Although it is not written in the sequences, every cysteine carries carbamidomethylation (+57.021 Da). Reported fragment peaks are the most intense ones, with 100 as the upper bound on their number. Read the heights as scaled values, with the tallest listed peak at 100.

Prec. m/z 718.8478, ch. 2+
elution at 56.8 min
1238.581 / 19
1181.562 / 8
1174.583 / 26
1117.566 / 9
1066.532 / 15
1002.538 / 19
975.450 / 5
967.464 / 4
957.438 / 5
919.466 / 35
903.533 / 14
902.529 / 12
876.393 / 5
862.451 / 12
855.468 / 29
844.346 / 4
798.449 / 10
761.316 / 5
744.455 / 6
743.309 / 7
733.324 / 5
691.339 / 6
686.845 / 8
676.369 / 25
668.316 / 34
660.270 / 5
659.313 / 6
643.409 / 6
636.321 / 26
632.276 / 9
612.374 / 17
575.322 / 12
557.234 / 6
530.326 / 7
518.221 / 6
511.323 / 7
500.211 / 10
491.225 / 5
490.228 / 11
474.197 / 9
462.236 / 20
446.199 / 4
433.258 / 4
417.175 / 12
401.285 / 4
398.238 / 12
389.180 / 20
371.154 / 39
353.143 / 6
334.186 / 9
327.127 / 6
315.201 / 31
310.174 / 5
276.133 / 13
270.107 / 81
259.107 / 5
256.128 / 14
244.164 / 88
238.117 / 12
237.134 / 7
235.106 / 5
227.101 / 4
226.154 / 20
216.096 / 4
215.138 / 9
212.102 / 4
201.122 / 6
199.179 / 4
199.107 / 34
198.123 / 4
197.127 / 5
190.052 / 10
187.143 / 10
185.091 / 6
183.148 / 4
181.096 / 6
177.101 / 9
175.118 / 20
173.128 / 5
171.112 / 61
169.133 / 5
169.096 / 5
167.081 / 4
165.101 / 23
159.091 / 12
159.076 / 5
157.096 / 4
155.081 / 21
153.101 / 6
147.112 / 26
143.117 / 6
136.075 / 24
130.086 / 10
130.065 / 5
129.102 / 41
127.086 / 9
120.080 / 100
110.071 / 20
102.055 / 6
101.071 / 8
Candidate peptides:
#1 TPGDFGWTLM(+15.99)APK | 99%
PTMs: oxidation on M10 | Chemical formula: C66H97N15O19S | Theoretical neutral mass: 1435.6806 Da | Intensity explained: 74% | Cleavages seen: 12 of 12 | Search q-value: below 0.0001 | Species: Phaeodactylum tricornutum | Precursor neutral mass: 1435.681 Da | Order not shown by the fragments: none
Annotated peaks:
120.08 imm(F)
244.16 y2
270.11 internal PGD
171.11 a2
129.10 y1-18
371.15 b4
919.47 y8
199.11 b2
668.32 y12^2+
315.20 y3
855.47 y8-64
147.11 y1
636.32 y12-64^2+
1174.58 y11-64
676.37 y6
155.08 internal PG
226.15 y2-18
462.24 y4
1238.58 y11
1002.54 y9-64
1066.53 y9
256.13 b3
159.09 imm(W)
417.18 internal PGDF
575.32 y5
398.24 y4-64
862.45 y7
238.12 b3-18
490.23 a5
187.14 internal TL-28
798.45 y7-64
130.09 y1-17
500.21 b5-18
127.09 internal PG-28
1117.57 y10-64
474.20 internal PGDFG
215.14 internal TL
686.85 precursor-64^2+
1181.56 y10
511.32 y5-64
743.31 b7-18
353.14 b4-18
557.23 b6-18
659.31 y12-18^2+
181.10 b2-18
518.22 b5
660.27 internal PGDFGW
169.10 internal AP
733.32 a7
957.44 b9-18
197.13 internal TL-18
761.32 b7
975.45 b9
Likely interfering peptide: FQPVHVEEPSVGTTIEILR (3+, m/z 717.72): y1 175.12, b2 276.13, y3 401.29, y4 530.33, y5 643.41, y6 744.46, y8 902.53

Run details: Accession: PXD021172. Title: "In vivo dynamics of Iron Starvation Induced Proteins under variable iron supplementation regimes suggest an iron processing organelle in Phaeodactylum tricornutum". Sampled organism(s): Phaeodactylum tricornutum. Digestion was done with trypsin. The peptides were measured on Q Exactive Plus.